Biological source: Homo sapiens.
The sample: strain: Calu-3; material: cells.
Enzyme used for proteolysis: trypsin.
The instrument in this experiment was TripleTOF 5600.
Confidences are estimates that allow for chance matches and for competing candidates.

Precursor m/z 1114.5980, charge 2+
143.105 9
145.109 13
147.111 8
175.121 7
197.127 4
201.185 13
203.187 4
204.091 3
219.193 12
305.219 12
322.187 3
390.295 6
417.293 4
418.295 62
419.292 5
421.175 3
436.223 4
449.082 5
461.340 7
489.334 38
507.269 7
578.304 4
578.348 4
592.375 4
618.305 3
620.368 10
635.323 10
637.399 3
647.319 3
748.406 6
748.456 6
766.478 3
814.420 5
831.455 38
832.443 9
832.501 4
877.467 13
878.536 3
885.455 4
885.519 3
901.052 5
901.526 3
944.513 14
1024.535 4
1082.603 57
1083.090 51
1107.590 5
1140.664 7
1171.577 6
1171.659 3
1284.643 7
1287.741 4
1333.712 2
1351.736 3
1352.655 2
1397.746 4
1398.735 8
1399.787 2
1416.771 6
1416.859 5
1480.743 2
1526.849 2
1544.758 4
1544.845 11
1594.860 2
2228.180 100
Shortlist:
- [+304.2054]-LAMQEFM[+15.9949]ILPVGAANFR, 0.99
Calculated mass: 2227.1800 Da
Precursor mass error: +0.6 ppm
Cleavages seen: 15 of 16
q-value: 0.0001
From protein: Alpha-enolase (ENO1, P06733)
Residues: 163-179
Observed mass: 2227.181 Da
Residues whose order the peaks leave open: P10-V11
Marked peaks:
175.121	y(1)
322.187	y(2)
436.223	y(3)
507.269	y(4)
578.304	y(5)
635.323	y(6)
831.455	y(8)
944.513	y(9)
1351.736	y(12)
1480.743	y(13)
418.295	b(1)
489.334	b(2)
620.368	b(3)
877.467	b(5)
1024.535	b(6)
1171.577	b(7)
1284.643	b(8)
1397.746	b(9)
618.305	y(6)-NH3
814.420	y(8)-NH3
390.295	a(1)
461.340	a(2)
592.375	a(3)
2228.180	precursor